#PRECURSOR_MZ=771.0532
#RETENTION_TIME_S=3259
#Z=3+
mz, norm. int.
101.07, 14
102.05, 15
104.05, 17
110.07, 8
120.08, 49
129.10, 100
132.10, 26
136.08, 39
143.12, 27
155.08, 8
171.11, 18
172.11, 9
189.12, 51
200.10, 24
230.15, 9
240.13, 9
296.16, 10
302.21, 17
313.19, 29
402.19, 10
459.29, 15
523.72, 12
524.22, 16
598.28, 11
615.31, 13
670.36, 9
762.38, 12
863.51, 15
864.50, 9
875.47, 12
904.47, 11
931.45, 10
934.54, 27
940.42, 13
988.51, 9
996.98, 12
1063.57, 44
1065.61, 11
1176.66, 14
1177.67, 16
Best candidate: QAISSAGMGCSAAIEAERYLLGL, very likely, 90%
Molecular formula: C98H163N27O33S2 | Precursor error: +1.3 ppm | Intensity explained: 52% | Protein: Thioredoxin reductase (Amuc_1269, B2URK9) | Organism: Akkermansia muciniphila | Precursor neutral mass: 2310.138 Da
Identified fragments:
- 132.10: y1
- 189.12: y2
- 302.21: y3
- 934.54: y8
- 1063.57: y9
- 1176.66: y10
- 200.10: b2
- 313.19: b3
- 615.31: b7
- 171.11: y2-H2O
- 296.16: b3-NH3
- 598.28: b7-NH3
- 940.42: b19-NH3++
- 101.07: a1
- 172.11: a2
- 102.05: imm. E
- 104.05: imm. M
- 136.08: imm. Y
- 1177.67: y10 M+1

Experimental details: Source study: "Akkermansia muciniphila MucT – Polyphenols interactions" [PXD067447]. The sample was obtained from Akkermansia muciniphila ATCC BAA-835. Experimental condition: strain: MucT (ATCC BAA-835); material: cells; medium: basal medium; treatment: vehicle control; time: 21 h. The protein sample was treated with trypsin for digestion. Instrument: Orbitrap Exploris 480; fragmentation: HCD.